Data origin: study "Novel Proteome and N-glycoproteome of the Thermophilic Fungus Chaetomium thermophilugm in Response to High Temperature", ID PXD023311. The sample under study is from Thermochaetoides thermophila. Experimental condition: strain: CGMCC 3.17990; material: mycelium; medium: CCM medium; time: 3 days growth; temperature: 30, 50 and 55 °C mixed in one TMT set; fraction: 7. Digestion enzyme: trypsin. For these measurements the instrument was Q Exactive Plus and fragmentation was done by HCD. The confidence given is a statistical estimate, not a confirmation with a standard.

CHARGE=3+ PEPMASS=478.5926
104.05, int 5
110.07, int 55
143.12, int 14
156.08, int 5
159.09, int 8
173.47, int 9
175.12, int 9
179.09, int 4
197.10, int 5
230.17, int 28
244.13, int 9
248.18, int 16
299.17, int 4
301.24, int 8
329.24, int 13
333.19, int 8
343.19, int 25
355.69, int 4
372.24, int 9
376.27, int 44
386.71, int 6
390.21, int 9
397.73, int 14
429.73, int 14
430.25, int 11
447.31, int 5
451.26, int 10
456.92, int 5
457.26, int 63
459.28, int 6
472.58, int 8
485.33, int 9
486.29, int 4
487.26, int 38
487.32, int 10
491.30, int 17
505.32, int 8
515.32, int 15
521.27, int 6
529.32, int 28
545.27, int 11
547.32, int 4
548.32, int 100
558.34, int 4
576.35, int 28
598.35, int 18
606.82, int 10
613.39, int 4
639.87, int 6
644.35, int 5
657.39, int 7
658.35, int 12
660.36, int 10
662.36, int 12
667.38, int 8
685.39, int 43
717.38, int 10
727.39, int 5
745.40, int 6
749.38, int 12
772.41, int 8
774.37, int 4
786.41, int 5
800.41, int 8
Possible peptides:
1) [TMT6plex]-VWM[Oxidation]SHGDK[TMT6plex]	0.99
PTMs: a TMT 6/10/11-plex tag on the N-terminus, oxidation on M3 and a TMT 6/10/11-plex tag on K8
Formula: C58[13C]8H102N14[15N]2O17S
Calculated mass: 1432.7539 Da
Intensity explained: 56%
From protein: GMP synthase [glutamine-hydrolyzing] (CTHT_0036600, G0S7K1)
Measured neutral mass: 1432.756 Da
Order taken from the database: none
Fragment ions:
* 104.05 = imm M
* 110.07 = imm H
* 159.09 = imm W
* 230.17 = cleaved tag
* 301.24 = a1
* 329.24 = b1
* 343.19 = y4^2
* 376.27 = y1
* 386.71 = y5^2
* 457.26 = precursor-CH4SO^3
* 472.58 = precursor-H2O^3
* 487.32 = a2
* 491.30 = y2
* 515.32 = b2
* 548.32 = y3
* 598.35 = b3-CH4SO
* 667.38 = y4-H2O
* 685.39 = y4
* 717.38 = precursor^2
* 749.38 = b4
* 772.41 = y5